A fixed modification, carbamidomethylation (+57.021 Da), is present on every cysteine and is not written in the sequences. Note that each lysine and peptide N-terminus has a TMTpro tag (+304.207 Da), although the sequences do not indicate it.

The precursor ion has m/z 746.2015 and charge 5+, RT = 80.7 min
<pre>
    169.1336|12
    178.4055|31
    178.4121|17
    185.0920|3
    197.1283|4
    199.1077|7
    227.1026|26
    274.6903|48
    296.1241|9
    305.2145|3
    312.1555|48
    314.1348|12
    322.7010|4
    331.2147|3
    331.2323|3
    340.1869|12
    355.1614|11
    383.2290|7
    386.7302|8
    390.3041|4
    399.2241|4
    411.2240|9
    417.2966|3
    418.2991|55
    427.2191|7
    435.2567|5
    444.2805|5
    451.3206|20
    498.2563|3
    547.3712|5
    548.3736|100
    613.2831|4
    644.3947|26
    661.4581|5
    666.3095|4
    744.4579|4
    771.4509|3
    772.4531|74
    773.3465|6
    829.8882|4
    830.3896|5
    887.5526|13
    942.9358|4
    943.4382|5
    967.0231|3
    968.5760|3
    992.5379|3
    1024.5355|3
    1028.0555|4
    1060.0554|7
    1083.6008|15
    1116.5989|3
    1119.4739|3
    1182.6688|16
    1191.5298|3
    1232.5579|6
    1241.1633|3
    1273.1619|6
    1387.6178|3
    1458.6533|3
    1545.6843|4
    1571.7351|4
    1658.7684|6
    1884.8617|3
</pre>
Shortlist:
  LPEQPVDVPSEIADSSM(ox)TRPQELPELPK | 0.99
Molecular formula: C151[13C]14H270N36[15N]4O54S
Mass error: +0.8 ppm
Matched intensity: 80%
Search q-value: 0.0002
Taxon: Homo sapiens
Annotation: 169.13 [int. PV-CO], 185.09 [int. PS], 197.13 [int. PV], 199.11 [int. PE-CO], 227.10 [int. PE], 274.69 [y_2++], 296.12 [int. PSE-H2O], 305.21 [cleaved tag], 312.16 [int. PVD], 314.13 [int. PSE], 331.23 [y_3++], 340.19 [int. ELP], 355.16 [int. PEQ], 390.30 [a_1], 411.22 [int. PVDV], 418.30 [b_1], 427.22 [int. PSEI], 444.28 [y_5++], 451.32 [y_1], 498.26 [int. PSEIA], 548.37 [y_2], 613.28 [int. PSEIAD], 644.39 [b_3], 661.46 [y_3], 666.31 [int. PEQPVD], 744.46 [a_4], 772.45 [b_4], 887.55 [y_5], 967.02 [y_14++], 968.58 [b_6], 992.54 [y_15-CH4SO++], 1024.54 [y_15++], 1028.06 [y_16-CH4SO++], 1060.06 [y_16++], 1083.60 [b_7], 1116.60 [y_17++], 1182.67 [b_8], 1241.16 [y_20-CH4SO++], 1273.16 [y_20++]

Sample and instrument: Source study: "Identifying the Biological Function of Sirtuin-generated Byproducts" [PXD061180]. The sample was taken from Homo sapiens. Experimental condition: strain: HCT116; material: cell lysate; extract: soluble fraction after 48-58 °C heat gradient; multiplexed treatments: water control, O-acetyl-ADP-ribose, ADP-ribose, nicotinamide, NAD, AMP (1 mM each). Cleavage enzyme: trypsin. The spectra come from Orbitrap Fusion Lumos, and fragmentation was by HCD.